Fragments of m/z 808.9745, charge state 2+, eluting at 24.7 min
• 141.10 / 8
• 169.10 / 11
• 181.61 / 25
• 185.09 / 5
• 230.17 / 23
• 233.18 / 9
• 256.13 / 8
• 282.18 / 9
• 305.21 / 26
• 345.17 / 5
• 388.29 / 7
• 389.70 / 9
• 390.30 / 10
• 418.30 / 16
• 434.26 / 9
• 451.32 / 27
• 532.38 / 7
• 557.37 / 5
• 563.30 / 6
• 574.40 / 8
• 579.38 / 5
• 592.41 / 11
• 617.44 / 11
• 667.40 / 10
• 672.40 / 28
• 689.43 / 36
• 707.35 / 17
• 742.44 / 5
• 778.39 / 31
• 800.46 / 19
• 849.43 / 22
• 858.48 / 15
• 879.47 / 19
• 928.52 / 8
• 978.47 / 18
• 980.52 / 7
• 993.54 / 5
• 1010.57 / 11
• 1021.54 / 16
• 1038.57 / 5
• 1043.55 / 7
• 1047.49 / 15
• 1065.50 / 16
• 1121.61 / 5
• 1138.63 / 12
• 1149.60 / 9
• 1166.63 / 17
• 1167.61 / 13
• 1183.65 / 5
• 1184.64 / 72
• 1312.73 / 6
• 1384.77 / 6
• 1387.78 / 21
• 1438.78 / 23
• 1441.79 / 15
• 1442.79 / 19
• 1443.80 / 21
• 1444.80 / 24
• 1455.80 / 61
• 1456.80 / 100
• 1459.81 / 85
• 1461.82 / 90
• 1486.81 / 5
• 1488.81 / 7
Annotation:
451.32	y1
579.38	y2
742.44	y3
928.52	y4
1043.55	y5
418.30	b1
574.40	b2
689.43	b3
1038.57	b5
1166.63	b6
557.37	b2-17
672.40	b3-17
858.48	b4-17
1021.54	b5-17
1149.60	b6-17
390.30	a1
1010.57	a5
1138.63	a6
800.46	precursor-17^2
305.21	intact tag
Proposed sequence: [+304.2071]-IRDWYQK[+304.2071]
Conf.: 0.99
Chemical formula: C63[13C]14H119N15[15N]4O18 | Monoisotopic mass: 1615.9332 Da | Error: +0.8 ppm | Cleavages seen: 6 of 6 | Protein match: Keratin, type I cytoskeletal 19 (KRT19, P08727) | Protein positions: 112-118 | Organism: Homo sapiens | Neutral mass: 1615.934 Da | Order taken from the database: none

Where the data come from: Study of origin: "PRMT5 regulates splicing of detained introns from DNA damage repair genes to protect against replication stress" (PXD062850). Sample: Homo sapiens. The proteins had been digested by trypsin. Mass spectrometer: Orbitrap Eclipse. Fragmentation method: HCD.